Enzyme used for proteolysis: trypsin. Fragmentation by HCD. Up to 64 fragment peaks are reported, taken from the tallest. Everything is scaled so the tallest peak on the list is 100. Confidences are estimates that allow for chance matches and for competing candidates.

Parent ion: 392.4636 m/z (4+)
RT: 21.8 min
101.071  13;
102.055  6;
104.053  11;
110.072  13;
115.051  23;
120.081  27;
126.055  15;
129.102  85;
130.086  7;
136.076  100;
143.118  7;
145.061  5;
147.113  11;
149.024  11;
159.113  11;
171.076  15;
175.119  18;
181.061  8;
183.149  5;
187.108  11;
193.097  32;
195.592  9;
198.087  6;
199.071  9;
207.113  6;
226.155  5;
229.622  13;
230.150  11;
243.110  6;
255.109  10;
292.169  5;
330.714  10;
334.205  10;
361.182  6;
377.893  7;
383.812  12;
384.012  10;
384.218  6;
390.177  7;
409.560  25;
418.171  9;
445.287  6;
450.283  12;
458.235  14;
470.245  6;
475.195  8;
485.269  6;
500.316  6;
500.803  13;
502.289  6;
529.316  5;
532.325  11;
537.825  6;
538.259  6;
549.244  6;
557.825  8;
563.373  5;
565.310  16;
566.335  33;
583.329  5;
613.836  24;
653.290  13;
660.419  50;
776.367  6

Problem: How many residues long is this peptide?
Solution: 14 residues in total.

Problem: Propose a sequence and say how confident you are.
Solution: QSGYGGQTKPIFRK, 0.99

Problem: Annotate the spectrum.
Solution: 101.071 -> a1; 115.051 -> int GG; 120.081 -> Imm-F; 129.102 -> y1-H2O; 130.086 -> y1-NH3; 136.076 -> Imm-Y; 145.061 -> int SG; 147.113 -> y1; 198.087 -> b2-H2O; 199.071 -> b2-NH3; 226.155 -> int KP; 230.150 -> int TK; 243.110 -> int GGQ; 255.109 -> b3-H2O; 330.714 -> y5 2+; 377.893 -> y10 3+; 418.171 -> b4-H2O; 445.287 -> y7 2+; 450.283 -> y3; 475.195 -> b5-H2O; 500.803 -> y8-NH3 2+; 529.316 -> y9-NH3 2+; 537.825 -> y9 2+; 557.825 -> y10-NH3 2+; 566.335 -> y10 2+; 660.419 -> y5

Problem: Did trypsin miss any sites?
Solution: The sequence shows 1: after R13.

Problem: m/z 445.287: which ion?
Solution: Ion y7 2+ is the peak at m/z 445.287: the last 7 residues (TKPIFRK), charge 2+.

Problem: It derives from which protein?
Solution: Large ribosomal subunit protein eL42 (RPL36A, P83881), residues 45 to 58; number of other genes with the same peptide: 1.